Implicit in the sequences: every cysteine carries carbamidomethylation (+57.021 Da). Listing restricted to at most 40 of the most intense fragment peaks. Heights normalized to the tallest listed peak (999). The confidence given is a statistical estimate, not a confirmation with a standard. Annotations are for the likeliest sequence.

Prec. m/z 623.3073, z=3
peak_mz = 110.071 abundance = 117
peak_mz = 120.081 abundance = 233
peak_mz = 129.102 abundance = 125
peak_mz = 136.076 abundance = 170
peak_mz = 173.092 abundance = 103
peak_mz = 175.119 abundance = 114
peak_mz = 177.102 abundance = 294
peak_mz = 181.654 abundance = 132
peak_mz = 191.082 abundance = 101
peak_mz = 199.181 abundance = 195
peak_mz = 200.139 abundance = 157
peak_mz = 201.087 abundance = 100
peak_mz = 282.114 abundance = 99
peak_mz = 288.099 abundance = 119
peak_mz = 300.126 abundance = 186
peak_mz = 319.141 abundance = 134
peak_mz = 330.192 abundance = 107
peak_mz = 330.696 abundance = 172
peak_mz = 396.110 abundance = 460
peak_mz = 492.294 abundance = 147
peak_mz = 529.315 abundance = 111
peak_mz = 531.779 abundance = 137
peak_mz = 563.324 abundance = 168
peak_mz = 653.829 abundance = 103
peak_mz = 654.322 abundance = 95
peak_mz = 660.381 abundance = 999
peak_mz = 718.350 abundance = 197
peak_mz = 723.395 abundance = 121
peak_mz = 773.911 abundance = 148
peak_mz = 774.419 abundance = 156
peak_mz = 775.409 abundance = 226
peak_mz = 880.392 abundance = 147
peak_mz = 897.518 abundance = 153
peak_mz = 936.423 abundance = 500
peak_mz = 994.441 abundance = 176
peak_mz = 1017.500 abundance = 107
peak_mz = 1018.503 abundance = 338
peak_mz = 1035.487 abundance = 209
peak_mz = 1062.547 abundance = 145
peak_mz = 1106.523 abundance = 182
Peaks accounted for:
175.12 y1+
492.29 y4+
563.32 y5+
660.38 y6+
330.70 y6++
775.41 y7+
201.09 b2+
880.39 b7+
994.44 b8+
173.09 a2+
110.07 imm. H
120.08 imm. F
Interpretation: AEIDHWQNVDPALFGR - 0.99
Monoisotopic mass: 1866.9013 Da
Explained intensity: 35%
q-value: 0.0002
Source protein: Uncharacterized HIT-like protein Rv0759c (Rv0759c, P9WML3)
Residues: 43-58
Neutral mass: 1866.900 Da
Order not shown by the fragments: A1-E2, I3-Q7, L13-G15

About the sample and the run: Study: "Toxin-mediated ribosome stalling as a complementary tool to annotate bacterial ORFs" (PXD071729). The analysed material came from Mycobacterium tuberculosis H37Rv. Protease for the digest: trypsin. MS instrument: Orbitrap Eclipse.